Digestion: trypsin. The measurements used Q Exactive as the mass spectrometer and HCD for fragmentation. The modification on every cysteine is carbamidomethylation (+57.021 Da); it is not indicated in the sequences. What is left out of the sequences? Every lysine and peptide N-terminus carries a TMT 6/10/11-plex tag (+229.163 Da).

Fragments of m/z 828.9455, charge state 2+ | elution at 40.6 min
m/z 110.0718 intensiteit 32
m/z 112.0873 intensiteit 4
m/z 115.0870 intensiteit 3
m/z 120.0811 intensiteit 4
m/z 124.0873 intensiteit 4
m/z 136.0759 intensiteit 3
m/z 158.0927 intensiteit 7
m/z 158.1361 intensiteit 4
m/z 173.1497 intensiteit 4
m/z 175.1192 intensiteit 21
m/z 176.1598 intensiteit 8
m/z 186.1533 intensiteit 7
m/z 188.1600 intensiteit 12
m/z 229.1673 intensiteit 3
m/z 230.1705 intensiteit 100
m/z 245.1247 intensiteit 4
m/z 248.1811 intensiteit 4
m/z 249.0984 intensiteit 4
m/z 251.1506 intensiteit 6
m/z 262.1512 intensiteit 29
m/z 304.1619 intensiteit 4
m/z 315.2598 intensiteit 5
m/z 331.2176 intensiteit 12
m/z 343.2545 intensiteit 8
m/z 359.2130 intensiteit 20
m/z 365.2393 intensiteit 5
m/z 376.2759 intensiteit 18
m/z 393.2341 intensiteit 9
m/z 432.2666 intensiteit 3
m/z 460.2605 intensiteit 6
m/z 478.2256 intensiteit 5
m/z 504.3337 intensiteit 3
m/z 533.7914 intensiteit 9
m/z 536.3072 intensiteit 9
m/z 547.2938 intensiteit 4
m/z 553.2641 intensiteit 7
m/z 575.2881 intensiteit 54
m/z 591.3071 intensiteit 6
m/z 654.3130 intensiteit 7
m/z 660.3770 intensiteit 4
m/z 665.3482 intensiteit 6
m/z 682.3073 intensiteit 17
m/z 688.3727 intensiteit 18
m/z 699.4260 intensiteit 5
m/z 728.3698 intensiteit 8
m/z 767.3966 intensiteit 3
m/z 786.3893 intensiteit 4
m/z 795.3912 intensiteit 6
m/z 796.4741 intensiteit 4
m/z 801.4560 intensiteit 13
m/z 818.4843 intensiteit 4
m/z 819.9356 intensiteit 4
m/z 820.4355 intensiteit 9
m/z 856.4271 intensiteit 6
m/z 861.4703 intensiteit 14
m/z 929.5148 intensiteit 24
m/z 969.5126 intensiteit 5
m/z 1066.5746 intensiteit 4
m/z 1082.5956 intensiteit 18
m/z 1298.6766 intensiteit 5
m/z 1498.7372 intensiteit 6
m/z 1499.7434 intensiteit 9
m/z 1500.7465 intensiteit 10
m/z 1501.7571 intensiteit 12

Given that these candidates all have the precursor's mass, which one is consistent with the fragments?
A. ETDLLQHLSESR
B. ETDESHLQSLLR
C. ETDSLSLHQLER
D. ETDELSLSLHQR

Answer: A
Number of matched b and y ions: 17 for A, 7 for B, 7 for C and 6 for D.

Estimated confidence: firm
Peak annotations:
y1: 175.12
y2: 262.15
y4: 478.23
y5: 591.31
y6: 728.37
y7: 856.43
y8: 969.51
y9: 1082.60
y11: 1298.68
b1: 359.21
b2: 460.26
b3: 575.29
b4: 688.37
b5: 801.46
b6: 929.51
b7: 1066.57
b7^2: 533.79
y1-NH3: 158.09
y2-NH3: 245.12
a1: 331.22
a2: 432.27
a3: 547.29
a4: 660.38
p-H2O^2: 819.94
p-NH3^2: 820.44
HL internal: 251.15
Imm-H: 110.07
Imm-R-NH3: 112.09
intact tag: 230.17